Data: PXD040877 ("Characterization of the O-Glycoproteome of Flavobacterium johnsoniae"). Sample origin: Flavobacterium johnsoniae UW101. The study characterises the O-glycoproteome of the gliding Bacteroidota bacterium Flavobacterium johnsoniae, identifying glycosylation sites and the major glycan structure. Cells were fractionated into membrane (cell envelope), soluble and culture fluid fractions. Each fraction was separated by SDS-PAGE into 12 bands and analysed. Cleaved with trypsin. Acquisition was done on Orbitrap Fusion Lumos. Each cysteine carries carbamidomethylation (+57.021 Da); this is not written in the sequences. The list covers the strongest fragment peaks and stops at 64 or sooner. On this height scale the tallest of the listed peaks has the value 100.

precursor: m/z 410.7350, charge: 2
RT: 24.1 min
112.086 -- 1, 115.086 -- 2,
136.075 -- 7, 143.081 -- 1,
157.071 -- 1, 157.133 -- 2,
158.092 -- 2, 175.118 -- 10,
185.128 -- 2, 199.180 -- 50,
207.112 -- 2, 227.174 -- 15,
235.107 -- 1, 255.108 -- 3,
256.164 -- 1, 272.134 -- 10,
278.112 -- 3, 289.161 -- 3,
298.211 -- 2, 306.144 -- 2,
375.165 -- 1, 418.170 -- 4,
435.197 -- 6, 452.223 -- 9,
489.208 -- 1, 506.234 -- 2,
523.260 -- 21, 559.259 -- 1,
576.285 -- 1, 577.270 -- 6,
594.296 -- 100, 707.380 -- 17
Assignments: 112.086 [imm(R-17)], 115.086 [internal AA-28], 136.075 [imm(Y)], 143.081 [internal AA], 157.133 [internal LA-28], 158.092 [y1-17], 175.118 [y1], 185.128 [internal LA], 199.180 [a2], 207.112 [internal AY-28], 227.174 [b2], 235.107 [internal AY], 256.164 [internal LAA], 272.134 [y2-17], 278.112 [internal YN], 289.161 [y2], 298.211 [b3], 306.144 [internal AAY], 435.197 [y3-17], 452.223 [y3], 506.234 [y4-17], 523.260 [y4], 577.270 [y5-17], 594.296 [y5], 707.380 [y6]
Plausible peptides:
1. LLAAYNR	99%
Precursor error: -5.9 ppm
Intensity explained: 96%
Bond coverage: 6 of 6
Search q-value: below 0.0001
Neutral mass: 819.455 Da
Stretches of unproven order: none